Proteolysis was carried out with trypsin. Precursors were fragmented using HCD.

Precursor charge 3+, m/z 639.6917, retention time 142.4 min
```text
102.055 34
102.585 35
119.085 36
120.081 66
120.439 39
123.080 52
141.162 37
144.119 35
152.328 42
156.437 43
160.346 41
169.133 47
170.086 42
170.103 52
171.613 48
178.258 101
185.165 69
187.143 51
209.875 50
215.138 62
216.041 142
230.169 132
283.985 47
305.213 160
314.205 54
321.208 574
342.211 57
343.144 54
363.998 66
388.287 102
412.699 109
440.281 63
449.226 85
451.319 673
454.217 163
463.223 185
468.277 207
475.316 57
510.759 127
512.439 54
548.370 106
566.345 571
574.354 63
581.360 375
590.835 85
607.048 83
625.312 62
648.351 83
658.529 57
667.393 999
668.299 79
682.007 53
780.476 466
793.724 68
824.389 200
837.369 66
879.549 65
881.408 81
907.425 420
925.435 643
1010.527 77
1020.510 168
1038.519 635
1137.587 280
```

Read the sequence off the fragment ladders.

The precursor's neutral mass is 1916.053 Da, given m/z 639.6917 and charge 3+.

y ladder as read from the C-terminus, with water plus a proton (19.018) as the base:
y1 451.319: +432.301 = K(+304.21)
y2 566.345: +115.026 = D
y3 667.393: +101.048 = T
y4 780.476: +113.083 = L/I
y5 879.549: +99.073 = V
From the final y ion to the whole peptide (MH+): 1037.51 = residues left unassigned

Stepping through the b ions from the N-terminus, beginning from a proton (1.007):
b1 468.277: +467.270 = Y with the terminal +304.21
b2 581.360: +113.083 = L/I
b3 824.389: +243.029 = Y(+79.97)
b4 925.435: +101.046 = T
b5 1038.519: +113.084 = L/I
b6 1137.587: +99.068 = V

The matching sequence is [+304.2071]-YLY[+79.9663]TLVITDK[+304.2071], which has a calculated mass of 1916.056 Da. Note that the steps do not separate L from I.

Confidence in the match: near certain
Assigned peaks:
187.143: internal TL-CO
215.138: internal TL
216.041: Y(ph) immonium
305.213: tag ion
314.205: internal TLV
440.281: y5(2+)
451.319: y1
468.277: b1
566.345: y2
581.360: b2
667.393: y3
780.476: y4
824.389: b3
879.549: y5
907.425: b4-H2O
925.435: b4
1010.527: a5
1020.510: b5-H2O
1038.519: b5
1137.587: b6